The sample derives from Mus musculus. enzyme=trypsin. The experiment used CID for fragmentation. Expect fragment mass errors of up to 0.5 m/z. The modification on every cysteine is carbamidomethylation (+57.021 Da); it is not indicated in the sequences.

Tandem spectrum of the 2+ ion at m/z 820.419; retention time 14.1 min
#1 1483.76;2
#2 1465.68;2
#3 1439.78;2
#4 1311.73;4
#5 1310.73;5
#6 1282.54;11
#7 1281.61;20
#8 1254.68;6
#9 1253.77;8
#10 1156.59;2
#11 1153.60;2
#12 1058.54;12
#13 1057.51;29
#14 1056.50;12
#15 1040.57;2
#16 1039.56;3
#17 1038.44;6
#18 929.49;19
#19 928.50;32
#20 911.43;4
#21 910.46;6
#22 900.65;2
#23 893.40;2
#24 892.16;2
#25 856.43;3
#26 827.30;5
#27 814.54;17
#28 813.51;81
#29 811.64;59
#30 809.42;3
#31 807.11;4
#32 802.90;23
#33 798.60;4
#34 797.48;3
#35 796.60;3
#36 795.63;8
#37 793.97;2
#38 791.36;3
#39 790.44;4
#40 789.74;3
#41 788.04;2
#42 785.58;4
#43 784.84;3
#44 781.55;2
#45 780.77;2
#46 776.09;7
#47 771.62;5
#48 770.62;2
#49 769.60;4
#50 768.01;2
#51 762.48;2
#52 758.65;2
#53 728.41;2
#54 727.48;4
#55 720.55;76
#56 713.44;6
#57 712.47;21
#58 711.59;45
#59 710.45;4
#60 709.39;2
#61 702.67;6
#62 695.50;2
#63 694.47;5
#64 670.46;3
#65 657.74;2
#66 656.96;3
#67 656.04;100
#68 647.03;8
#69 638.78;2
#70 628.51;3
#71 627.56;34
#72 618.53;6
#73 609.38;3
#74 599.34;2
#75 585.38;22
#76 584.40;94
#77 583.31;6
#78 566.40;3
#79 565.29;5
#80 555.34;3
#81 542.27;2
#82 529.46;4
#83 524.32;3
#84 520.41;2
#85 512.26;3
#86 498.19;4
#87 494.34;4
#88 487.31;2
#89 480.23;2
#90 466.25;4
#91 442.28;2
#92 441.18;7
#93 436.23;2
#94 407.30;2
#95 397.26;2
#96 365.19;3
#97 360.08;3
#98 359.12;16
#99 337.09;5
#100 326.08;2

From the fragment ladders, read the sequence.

The precursor m/z of 820.419 at charge 2+ translates to a neutral mass of 1638.823 Da.

y ions in order from the C-terminus, measured from water plus a proton (19.018):
y 487.31: +468.29 = unidentified residues
y 584.40: +97.09 = P
y 712.47: +128.07 = K/Q
y 813.51: +101.04 = T
y 928.50: +114.99 = D
y 1057.51: +129.01 = E
y 1156.59: +99.08 = V
y 1253.77: +97.18 = P
y 1310.73: +56.96 = G
From the last y ion to the intact peptide (MH+): 329.10 = unidentified residues

In the b series, reading runs from the N-terminus and begins at a proton (1.007):
b 583.31: +582.30 = unidentified residues
b 827.30: +243.99 = tentatively D + E, or F + P, or L/I + M, or M(+15.99) + P, order unknown
b 1056.50: +229.20 = tentatively D + N, or K/Q + T, order unknown
b 1153.60: +97.10 = P
b 1281.61: +128.01 = K/Q
b 1465.68: +184.07 = tentatively A + L/I, or P + S, order unknown
Remaining mass between the last b ion and MH+ - H2O: 156.14 = R

That gives <329.10>GPVEDT(K/Q)P(K/Q)<184.07>R; these steps do not settle the rest.

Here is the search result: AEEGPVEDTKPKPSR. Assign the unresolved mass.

329.10: AEE, 329.122 by calculation
184.07: PS, 184.085 by calculation
Total: 1638.821 Da calculated, 1638.823 Da from the precursor.

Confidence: confident, 99%
Fragment ions: 359.12 y_3 or a_4 | 407.30 y_7++ | 466.25 b_5-H2O | 487.31 y_4 | 555.34 a_6 | 565.29 b_6-H2O | 583.31 b_6 | 584.40 y_5 | 585.38 y_5 isotope | 627.56 y_11++ | 656.04 y_12++ | 711.59 y_13-H2O++ | 712.47 y_6 | 713.44 y_6 isotope | 720.55 y_13++ | 809.42 b_8-H2O | 811.64 prec-H2O++ | 813.51 y_7 | 814.54 y_7 isotope | 827.30 b_8 | 928.50 y_8 | 929.49 y_8 isotope | 1038.44 b_10-H2O | 1056.50 b_10 | 1057.51 y_9 | 1058.54 y_9 isotope | 1153.60 b_11 | 1156.59 y_10 | 1253.77 y_11 | 1254.68 y_11 isotope | 1281.61 b_12 | 1282.54 b_12 isotope | 1310.73 y_12 | 1311.73 y_12 isotope | 1465.68 b_14